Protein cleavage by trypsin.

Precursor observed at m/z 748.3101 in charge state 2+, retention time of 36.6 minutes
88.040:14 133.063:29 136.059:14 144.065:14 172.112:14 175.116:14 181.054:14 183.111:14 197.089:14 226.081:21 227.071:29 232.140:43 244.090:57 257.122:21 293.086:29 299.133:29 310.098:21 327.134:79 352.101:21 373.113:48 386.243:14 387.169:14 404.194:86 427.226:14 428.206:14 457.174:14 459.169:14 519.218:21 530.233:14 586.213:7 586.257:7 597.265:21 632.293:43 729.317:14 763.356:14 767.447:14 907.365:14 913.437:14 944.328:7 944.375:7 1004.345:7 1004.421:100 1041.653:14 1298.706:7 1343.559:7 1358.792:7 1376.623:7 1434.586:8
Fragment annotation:
88.040: a1
175.116: y1
226.081: b2-H2O
227.071: b2-NH3
232.140: y2
244.090: b2
327.134: b3-H2O
373.113: int PC(+57.02)D
387.169: y4-NH3
404.194: y4
519.218: y5
632.293: y6
729.317: y7-H2O
907.365: y8
1004.421: y9
Likeliest peptide: DQTFPC(+57.02)DLDGDGR 0.99
Modified residues: carbamidomethylation on C6 | Theoretical neutral mass: 1494.6045 Da | Explained intensity: 56% | Bond coverage: 8 of 12 | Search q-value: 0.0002